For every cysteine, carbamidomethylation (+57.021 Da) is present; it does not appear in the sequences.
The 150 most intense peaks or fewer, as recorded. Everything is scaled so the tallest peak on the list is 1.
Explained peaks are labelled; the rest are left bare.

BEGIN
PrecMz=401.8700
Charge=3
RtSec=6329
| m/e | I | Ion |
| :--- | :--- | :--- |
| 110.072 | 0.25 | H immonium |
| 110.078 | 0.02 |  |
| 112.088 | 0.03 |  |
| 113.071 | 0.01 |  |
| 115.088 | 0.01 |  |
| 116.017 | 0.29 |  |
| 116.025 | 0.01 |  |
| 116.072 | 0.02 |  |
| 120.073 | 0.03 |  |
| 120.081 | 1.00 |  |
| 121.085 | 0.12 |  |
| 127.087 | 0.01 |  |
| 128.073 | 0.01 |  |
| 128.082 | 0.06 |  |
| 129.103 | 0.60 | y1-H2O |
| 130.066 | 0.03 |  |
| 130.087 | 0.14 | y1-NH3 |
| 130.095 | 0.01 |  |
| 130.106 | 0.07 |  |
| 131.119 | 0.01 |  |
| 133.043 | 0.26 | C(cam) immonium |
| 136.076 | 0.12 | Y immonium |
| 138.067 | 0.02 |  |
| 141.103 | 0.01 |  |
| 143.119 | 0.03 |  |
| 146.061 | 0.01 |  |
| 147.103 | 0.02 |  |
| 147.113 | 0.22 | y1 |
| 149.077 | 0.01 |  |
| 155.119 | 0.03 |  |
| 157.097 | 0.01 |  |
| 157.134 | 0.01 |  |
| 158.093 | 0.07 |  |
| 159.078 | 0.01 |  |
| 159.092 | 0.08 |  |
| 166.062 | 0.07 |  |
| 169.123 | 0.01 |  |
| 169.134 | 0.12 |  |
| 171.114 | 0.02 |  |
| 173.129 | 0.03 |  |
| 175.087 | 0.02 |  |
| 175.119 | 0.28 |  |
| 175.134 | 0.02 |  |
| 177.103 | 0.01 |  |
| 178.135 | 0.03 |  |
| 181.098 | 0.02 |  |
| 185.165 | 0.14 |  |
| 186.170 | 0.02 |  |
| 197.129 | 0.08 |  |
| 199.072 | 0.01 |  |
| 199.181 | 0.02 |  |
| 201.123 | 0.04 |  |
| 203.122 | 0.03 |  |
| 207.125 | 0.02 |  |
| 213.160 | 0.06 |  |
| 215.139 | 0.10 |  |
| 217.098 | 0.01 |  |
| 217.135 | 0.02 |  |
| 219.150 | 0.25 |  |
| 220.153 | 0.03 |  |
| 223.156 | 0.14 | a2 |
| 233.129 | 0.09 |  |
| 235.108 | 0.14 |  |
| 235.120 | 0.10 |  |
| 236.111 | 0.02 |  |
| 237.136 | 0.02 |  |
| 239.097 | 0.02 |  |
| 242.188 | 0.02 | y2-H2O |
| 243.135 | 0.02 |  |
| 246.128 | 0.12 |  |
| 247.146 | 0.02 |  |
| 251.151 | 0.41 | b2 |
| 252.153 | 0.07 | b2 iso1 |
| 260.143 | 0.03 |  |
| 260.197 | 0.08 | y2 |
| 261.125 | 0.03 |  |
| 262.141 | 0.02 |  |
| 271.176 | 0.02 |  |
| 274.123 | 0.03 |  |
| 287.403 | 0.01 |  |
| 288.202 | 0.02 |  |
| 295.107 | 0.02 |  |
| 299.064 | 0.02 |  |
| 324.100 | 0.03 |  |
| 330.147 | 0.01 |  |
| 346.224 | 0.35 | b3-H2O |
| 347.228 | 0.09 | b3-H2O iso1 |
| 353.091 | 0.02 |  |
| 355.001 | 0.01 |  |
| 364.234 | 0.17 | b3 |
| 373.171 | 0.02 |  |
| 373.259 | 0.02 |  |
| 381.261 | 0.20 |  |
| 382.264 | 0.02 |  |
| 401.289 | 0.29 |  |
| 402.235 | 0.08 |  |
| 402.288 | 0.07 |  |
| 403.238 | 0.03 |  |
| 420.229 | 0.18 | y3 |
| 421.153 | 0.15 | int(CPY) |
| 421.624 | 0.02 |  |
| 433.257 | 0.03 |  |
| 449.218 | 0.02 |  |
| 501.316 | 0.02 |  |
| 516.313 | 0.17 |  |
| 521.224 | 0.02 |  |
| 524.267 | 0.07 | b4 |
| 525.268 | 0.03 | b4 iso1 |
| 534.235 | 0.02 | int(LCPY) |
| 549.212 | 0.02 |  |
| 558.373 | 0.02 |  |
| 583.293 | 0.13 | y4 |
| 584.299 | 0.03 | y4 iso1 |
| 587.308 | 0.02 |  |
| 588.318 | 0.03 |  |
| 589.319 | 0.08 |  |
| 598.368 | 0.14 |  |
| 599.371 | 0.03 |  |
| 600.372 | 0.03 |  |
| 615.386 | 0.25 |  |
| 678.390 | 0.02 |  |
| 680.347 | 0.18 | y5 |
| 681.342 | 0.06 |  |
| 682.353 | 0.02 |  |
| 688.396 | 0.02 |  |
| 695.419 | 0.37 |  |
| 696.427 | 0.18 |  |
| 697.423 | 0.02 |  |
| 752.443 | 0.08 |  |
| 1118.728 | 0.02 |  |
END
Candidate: HLLCPYCLK
Estimated probability: 90%
Mods: only the fixed ones; Precursor mass error: -4.9 ppm; Share of listed intensity explained: 35%; Backbone bonds with an ion: 7 of 8; From protein: Pogo transposable element with ZNF domain (POGZ, Q7Z3K3); Protein positions: 618-626; Taxon: Homo sapiens; Order not fixed by the main ion series: H1-L2

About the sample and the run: Taxon: Homo sapiens. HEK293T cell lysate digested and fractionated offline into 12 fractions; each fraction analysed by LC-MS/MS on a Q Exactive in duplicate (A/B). Conditions of this sample: strain: HEK293T; material: cells; method: Q Exactive, data-dependent MS/MS. The peptides come from proteins digested with trypsin. Fragmentation type: HCD.